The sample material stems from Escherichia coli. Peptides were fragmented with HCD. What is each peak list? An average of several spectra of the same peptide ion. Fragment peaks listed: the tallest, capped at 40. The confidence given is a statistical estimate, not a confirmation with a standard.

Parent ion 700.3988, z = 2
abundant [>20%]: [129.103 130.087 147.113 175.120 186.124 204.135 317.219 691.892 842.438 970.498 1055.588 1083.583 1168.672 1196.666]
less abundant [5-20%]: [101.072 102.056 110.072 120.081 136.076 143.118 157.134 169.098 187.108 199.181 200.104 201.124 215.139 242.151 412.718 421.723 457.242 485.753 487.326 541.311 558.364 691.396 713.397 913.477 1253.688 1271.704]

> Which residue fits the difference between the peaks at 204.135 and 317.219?
Observed difference: 113.084. Matching residue: leucine or isoleucine (L/I). Residue mass: 113.084.

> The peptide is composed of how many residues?
14 residues long.

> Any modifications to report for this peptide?
No, there is none to report.

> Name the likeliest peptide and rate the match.
RAIAEATEAGLLGK, probability 0.99

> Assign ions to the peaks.
- y2, 204.135
- b10, 970.498
- y1-18, 129.103
- b11, 1083.583
- y3, 317.219
- y1, 147.113
- b12, 1196.666
- a11, 1055.588
- b8, 842.438
- a12, 1168.672
- y2-18, 186.124
- y1-17, 130.087
- precursor-17^2, 691.892
- b10^2, 485.753
- b13, 1253.688
- b9^2, 457.242
- b8-18^2, 412.718
- precursor-18^2, 691.396
- b9, 913.477
- y6, 558.364
- y5, 487.326
- int AGL, 242.151
- b5, 541.311
- b7, 713.397
- E immonium, 102.056
- b8^2, 421.723
- y2-17, 187.108

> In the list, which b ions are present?
b5, b7, b8, b9, b10, b11, b12 and b13.